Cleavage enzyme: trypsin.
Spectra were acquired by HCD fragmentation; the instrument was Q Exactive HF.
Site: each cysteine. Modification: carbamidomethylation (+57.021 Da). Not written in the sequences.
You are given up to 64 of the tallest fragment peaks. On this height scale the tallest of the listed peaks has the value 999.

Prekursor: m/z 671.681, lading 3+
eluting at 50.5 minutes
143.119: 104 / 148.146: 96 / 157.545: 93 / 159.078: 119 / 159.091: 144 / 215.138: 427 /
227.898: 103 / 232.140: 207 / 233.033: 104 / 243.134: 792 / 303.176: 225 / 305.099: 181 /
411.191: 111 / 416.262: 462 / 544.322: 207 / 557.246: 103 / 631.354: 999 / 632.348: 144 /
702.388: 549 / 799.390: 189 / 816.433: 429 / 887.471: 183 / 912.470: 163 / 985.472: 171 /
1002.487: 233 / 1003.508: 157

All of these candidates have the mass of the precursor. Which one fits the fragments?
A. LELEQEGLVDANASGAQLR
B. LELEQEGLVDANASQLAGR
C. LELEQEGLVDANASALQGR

B, namely LELEQEGLVDANASQLAGR. Ion matches (b and y): 10 for A, 12 for B and 10 for C.

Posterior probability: 99%
What each peak is: internal-AS 159.078 | a2 215.138 | y2 232.140 | b2 243.134 | y3 303.176 | y4 416.262 | y5 544.322 | y6 631.354 | y7 702.388 | b7 799.390 | y8 816.433 | y9 887.471 | b8 912.470 | y10-17 985.472 | y10 1002.487